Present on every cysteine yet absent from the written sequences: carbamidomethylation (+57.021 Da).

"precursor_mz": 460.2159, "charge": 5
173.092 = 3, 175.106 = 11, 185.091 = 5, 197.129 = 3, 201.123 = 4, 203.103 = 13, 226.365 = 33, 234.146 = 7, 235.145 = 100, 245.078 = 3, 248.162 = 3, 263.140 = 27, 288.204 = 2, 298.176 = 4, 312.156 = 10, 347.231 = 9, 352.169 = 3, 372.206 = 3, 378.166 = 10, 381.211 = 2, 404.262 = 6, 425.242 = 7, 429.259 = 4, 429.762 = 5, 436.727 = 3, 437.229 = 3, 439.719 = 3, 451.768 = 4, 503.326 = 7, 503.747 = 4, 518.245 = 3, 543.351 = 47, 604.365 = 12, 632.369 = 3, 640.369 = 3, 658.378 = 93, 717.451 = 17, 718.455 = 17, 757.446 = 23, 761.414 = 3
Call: SMHNVTHNLEEDEEEVTKR
Match confidence: about even
Marked peaks:
173.092 = 3 = unknown, 175.106 = 11 = unknown, 185.091 = 5 = unknown, 197.129 = 3 = unknown, 201.123 = 4 = unknown, 203.103 = 13 = unknown, 226.365 = 33 = unknown, 234.146 = 7 = unknown, 235.145 = 100 = unknown, 245.078 = 3 = unknown, 248.162 = 3 = unknown, 263.140 = 27 = unknown, 288.204 = 2 = unknown, 298.176 = 4 = unknown, 312.156 = 10 = unknown, 347.231 = 9 = unknown, 352.169 = 3 = unknown, 372.206 = 3 = y6-H2O^2+, 378.166 = 10 = unknown, 381.211 = 2 = y6^2+, 404.262 = 6 = y3, 425.242 = 7 = unknown, 429.259 = 4 = unknown, 429.762 = 5 = unknown, 436.727 = 3 = y7-H2O^2+, 437.229 = 3 = unknown, 439.719 = 3 = unknown, 451.768 = 4 = unknown, 503.326 = 7 = y4, 503.747 = 4 = unknown, 518.245 = 3 = unknown, 543.351 = 47 = unknown, 604.365 = 12 = unknown, 632.369 = 3 = y5, 640.369 = 3 = unknown, 658.378 = 93 = unknown, 717.451 = 17 = unknown, 718.455 = 17 = unknown, 757.446 = 23 = unknown, 761.414 = 3 = y6
Likely interfering peptide: YVDPVISK, charge 2, m/z 460.76; its peaks: y2 234.146, b2 263.140, y3 347.231, b3 378.166, y5 543.351, y6 658.378, y7 757.446

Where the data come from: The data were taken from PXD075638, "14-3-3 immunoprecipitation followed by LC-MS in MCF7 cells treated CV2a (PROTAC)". The sample derives from Homo sapiens. Experimental condition: strain: MCF7; material: cells; extract: pan-14-3-3 immunoprecipitation. Enzymatic digestion was performed using trypsin. Spectra were recorded on Orbitrap Exploris 480 using HCD fragmentation.